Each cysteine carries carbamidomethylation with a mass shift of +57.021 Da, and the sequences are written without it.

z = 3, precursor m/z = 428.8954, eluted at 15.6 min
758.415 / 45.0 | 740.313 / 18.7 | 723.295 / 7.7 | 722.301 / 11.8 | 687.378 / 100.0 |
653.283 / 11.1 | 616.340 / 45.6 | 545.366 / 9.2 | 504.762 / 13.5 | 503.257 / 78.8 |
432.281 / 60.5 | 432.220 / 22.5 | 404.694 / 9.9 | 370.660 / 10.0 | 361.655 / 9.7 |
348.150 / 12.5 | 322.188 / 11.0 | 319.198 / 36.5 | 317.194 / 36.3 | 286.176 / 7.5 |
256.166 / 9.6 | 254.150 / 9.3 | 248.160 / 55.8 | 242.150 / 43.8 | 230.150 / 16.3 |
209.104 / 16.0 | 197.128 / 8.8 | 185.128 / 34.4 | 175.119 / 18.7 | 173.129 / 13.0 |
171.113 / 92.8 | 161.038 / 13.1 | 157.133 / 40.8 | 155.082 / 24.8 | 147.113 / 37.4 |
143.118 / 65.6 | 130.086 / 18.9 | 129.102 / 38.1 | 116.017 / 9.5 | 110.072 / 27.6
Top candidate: IAHGCNSILATK 0.99
Formula: C54H93N17O17S | Precursor mass error: -1.0 ppm | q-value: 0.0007 | Residues the ladder does not order: I1-A2, G4-N6
Matched peaks:
y1: 147.113
y2: 248.160
y3: 319.198
y4: 432.281
y5: 545.366
b2: 185.128
b3: 322.188
b6: 653.283
b7: 740.313
b7^2+: 370.660
y1-18: 129.102
y1-17: 130.086
y2-18: 230.150
b7-18: 722.301
b7-17: 723.295
b7-18^2+: 361.655
a2: 157.133
internal-LAT: 286.176
immonium H: 110.072

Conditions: Digestion of the proteins employed trypsin. MS2 spectra: HCD, acquired on Q Exactive HF.